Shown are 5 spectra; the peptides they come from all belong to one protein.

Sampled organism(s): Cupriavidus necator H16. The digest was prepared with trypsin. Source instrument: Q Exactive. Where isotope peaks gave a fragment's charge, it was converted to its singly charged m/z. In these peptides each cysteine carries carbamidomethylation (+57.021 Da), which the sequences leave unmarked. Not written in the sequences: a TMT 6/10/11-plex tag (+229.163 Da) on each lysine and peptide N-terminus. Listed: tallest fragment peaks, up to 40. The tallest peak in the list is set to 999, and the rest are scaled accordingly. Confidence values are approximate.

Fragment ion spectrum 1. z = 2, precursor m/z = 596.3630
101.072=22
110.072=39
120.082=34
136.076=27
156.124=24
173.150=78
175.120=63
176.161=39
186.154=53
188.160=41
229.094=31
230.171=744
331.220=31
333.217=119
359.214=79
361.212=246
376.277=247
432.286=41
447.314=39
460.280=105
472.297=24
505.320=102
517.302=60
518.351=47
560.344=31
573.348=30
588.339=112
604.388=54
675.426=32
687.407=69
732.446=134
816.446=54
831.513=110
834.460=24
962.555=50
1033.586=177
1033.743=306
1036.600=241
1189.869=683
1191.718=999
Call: MVGAVEK [99%]
Fragment matches: 1191.718 [parent], 230.171 [intact tag], 376.277 [y1], 361.212 [b1], 732.446 [y5], 333.217 [a1], 588.339 [b4], 831.513 [y6], 460.280 [b2], 505.320 [y2], 687.407 [b5], 517.302 [b3], 816.446 [b6], 604.388 [y3], 432.286 [a2], 675.426 [y4], 560.344 [a4]

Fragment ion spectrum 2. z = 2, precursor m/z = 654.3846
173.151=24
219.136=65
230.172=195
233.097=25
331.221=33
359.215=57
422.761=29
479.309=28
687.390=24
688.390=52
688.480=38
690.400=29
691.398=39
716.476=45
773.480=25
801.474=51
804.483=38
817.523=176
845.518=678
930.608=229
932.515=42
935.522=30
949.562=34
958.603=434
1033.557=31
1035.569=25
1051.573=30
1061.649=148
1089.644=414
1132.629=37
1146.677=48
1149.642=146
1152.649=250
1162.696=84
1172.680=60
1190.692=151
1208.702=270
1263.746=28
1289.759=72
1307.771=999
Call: EKEIMTV [99%]
Fragment matches: 1307.771 [parent], 845.518 [b3], 958.603 [b4], 1089.644 [b5], 930.608 [a4], 230.172 [intact tag], 817.523 [a3], 1190.692 [b6], 1061.649 [a5], 1162.696 [a6], 219.136 [y2], 1172.680 [b6-H2O], 359.215 [b1], 716.476 [b2], 688.480 [a2], 949.562 [y6], 331.221 [a1], 233.097 [internal MT]

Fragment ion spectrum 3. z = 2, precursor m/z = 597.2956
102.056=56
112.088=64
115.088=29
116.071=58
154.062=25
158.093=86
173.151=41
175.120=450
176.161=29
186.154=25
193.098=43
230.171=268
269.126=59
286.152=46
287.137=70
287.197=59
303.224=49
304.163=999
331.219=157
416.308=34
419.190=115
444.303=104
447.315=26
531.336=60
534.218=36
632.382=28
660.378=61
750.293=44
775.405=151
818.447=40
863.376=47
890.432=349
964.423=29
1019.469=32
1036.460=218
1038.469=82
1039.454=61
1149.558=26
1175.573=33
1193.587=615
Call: TISEDDER [99%]
Fragment matches: 304.163 [y2], 1193.587 [parent], 175.120 [y1], 890.432 [b6], 230.171 [intact tag], 331.219 [b1], 775.405 [b5], 419.190 [y3], 444.303 [b2], 158.093 [y1-NH3], 287.137 [y2-NH3], 112.088 [imm. R-NH3], 660.378 [b4], 531.336 [b3], 102.056 [imm. E], 303.224 [a1], 863.376 [y7], 286.152 [y2-H2O], 750.293 [y6], 534.218 [y4], 416.308 [a2], 1019.469 [b7], 632.382 [a4]

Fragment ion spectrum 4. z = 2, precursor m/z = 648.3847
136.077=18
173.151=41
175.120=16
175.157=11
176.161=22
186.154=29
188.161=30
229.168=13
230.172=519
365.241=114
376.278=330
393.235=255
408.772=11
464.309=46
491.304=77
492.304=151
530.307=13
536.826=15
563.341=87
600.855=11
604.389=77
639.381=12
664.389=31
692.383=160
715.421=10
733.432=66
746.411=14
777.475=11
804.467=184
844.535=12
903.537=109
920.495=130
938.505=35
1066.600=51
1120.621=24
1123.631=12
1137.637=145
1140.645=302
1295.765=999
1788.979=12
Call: YVAEIDK [99%]
Fragment matches: 1295.765 [parent], 230.172 [intact tag], 376.278 [y1], 393.235 [b1], 804.467 [y5], 692.383 [b4], 492.304 [b2], 920.495 [b6], 365.241 [a1], 903.537 [y6], 563.341 [b3], 491.304 [y2], 604.389 [y3], 733.432 [y4], 464.309 [a2], 664.389 [a4], 136.077 [imm. Y], 639.381 [parent-H2O++], 715.421 [y4-H2O]

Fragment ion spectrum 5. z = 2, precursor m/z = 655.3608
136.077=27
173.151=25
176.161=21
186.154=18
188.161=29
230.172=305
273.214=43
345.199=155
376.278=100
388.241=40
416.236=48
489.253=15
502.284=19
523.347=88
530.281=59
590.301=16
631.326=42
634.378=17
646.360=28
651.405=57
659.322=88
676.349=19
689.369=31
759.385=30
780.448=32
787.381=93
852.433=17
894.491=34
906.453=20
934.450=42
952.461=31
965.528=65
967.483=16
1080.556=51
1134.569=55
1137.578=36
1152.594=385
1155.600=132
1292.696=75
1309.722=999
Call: DANEQFK [99%]
Fragment matches: 1309.722 [parent], 230.172 [intact tag], 345.199 [b1], 376.278 [y1], 787.381 [b5], 523.347 [y2], 659.322 [b4], 965.528 [y6], 530.281 [b3], 651.405 [y3], 416.236 [b2], 631.326 [a4], 934.450 [b6], 388.241 [a2], 894.491 [y5], 780.448 [y4], 759.385 [a5], 646.360 [parent-H2O++], 906.453 [a6], 502.284 [a3], 634.378 [y3-NH3]

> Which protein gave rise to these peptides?
Ribosome-recycling factor (frr, Q0KA19).

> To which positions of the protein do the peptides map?
MVGAVEK (75-81), DANEQFK (135-141), TISEDDER (148-155), YVAEIDK (168-174), EKEIMTV (180-186).

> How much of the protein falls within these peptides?
19% of the sequence (36 out of 186 residues).